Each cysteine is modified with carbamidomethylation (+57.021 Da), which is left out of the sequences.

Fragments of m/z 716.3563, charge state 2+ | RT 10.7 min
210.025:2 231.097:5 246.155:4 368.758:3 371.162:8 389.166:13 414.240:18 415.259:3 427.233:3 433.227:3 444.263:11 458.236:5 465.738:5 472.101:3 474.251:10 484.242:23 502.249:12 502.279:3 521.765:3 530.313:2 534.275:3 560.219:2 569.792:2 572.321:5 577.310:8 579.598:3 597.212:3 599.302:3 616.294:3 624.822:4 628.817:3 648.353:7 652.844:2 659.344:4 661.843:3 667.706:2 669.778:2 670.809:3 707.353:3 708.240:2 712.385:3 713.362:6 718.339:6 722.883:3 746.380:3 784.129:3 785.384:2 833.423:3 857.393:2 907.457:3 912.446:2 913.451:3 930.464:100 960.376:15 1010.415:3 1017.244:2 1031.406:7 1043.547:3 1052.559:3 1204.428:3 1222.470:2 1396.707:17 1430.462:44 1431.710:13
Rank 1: SATELPSSSGAPATR
Reliability: 0.99
Other possibilities: n/a
Modified residues: none
Error: -1.5 ppm
Explained intensity: 49%
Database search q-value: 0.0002
Observed mass: 1430.698 Da
Ion assignments:
444.263,y4
572.321,y6
659.344,y7
746.380,y8
833.423,y9
930.464,y10
465.738,y10(2+)
1043.547,y11
389.166,b4
502.249,b5
599.302,b6
427.233,y4-NH3
912.446,y10-H2O
913.451,y10-NH3
628.817,y13-NH3(2+)
371.162,b4-H2O
484.242,b5-H2O
707.353,prec-H2O(2+)
1431.710,prec
231.097,int TE

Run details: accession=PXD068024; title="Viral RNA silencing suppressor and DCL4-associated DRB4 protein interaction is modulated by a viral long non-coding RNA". The origin of the sample is Nicotiana benthamiana. Conditions of this sample: material: leaf; treatment: TurboID-EYFP-p14 (bait); extract: streptavidin enrichment of biotinylated proteins; dose: 200 µM biotin; time: 40 h post-infiltration plus 6 h biotin; method: timsTOF Pro 2, DDA. Protease used: trypsin.